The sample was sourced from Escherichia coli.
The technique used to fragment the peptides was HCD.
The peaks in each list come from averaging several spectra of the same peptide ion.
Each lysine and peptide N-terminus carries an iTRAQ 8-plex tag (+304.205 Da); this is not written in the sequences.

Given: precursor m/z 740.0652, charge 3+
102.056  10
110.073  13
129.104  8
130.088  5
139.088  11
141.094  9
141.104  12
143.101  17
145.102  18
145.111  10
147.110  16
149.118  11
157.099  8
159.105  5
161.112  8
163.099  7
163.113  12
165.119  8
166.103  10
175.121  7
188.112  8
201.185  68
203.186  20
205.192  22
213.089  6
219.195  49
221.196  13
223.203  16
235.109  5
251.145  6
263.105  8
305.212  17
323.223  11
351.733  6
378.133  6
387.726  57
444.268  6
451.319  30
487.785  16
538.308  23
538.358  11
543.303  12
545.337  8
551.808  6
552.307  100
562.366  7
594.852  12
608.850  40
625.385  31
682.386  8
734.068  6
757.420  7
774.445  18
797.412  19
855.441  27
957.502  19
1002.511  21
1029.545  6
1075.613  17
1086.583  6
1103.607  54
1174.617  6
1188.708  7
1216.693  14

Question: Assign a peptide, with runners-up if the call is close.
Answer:
#1 TRPDLSEIFDDSSK, 0.99

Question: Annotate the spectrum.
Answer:
mz,ion
552.307,b7²⁺
387.726,b4²⁺
1103.607,b7
608.850,b8²⁺
625.385,y3
451.319,y1
855.441,y5
1002.511,y6
797.412,b11²⁺
774.445,b4
305.212,tag ion
1075.613,a7
487.785,b6²⁺
1216.693,b8
543.303,b7-H2O²⁺
538.358,y2
102.056,imm. E
263.105,internal-FD
682.386,b9²⁺
545.337,b2-NH3
1188.708,a8
562.366,b2
757.420,b4-NH3
378.133,internal-FDD
213.089,internal-PD
1086.583,b7-NH3
734.068,parent-H2O³⁺
444.268,b5²⁺
235.109,internal-FD-CO